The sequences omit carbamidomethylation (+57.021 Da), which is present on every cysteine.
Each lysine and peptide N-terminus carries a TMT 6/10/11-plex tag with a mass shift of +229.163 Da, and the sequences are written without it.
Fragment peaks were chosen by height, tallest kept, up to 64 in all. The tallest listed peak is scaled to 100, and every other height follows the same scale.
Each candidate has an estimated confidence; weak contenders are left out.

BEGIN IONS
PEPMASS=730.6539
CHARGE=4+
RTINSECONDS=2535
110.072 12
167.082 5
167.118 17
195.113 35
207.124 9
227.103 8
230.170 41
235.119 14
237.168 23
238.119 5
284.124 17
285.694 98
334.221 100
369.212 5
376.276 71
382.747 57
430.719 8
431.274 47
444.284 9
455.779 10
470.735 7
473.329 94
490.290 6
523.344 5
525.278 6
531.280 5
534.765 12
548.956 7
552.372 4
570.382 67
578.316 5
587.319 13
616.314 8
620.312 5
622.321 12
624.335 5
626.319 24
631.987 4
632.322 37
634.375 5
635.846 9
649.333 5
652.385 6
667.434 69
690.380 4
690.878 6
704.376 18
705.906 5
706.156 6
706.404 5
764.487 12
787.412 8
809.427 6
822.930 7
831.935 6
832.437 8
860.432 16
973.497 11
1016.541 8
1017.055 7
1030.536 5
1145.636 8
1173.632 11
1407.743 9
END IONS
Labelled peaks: 376.276 = y1 +K | 473.329 = y2 +P | 237.168 = y2^2 | 570.382 = y3 +P | 285.694 = y3^2 | 667.434 = y4 +P | 334.221 = y4^2 | 764.487 = y5 +P | 382.747 = y5^2 | 431.274 = y6^2 +P | 860.432 = b5 | 430.719 = b5^2 | 1173.632 = b8 +LSL | 587.319 = b8^2 | 635.846 = b9^2 +P | 1407.743 = b10 +H | 704.376 = b10^2 | 531.280 = b12^3 +PS | 831.935 = b13^2 +A | 649.333 = b16^3 +PEG | 552.372 = y3-18 | 578.316 = b8-18^2 | 787.412 = b12-18^2 | 822.930 = b13-18^2 | 832.437 = a5 | 1145.636 = a8 | 167.118 = internal PP-28 | 195.113 = internal PP | 207.124 = internal PH-28 | 227.103 = internal PE | 235.119 = internal PH | 284.124 = internal PEG | 110.072 = immonium H | 230.170 = tag ion
Top candidate: RTEEDLSLPHPSAPEGLPPPPPK (0.99)
Mods: only the fixed ones; Mass error: -1.5 ppm; Cleavages seen: 13 of 22; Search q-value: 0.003; Source protein: Xin actin-binding repeat-containing protein 1 (Xirp1, O70373); Protein positions: 17-39; Termini: one end was not made by the enzyme; Residues whose order the peaks leave open: R1-D5, L6-L8, P11-S12, P14-G16

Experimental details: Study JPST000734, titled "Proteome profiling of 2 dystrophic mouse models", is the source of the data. The analysed material came from Mus musculus. Experimental condition: strain: C57BL/6 background; material: tibialis anterior muscle; health: mixed: healthy and Duchenne muscular dystrophy models; multiplexed genotypes: wild type, mdx, mdx52 (3 mice each); fraction: IEF fraction 68. Digestion: trypsin. Run on Q Exactive, fragmented with HCD.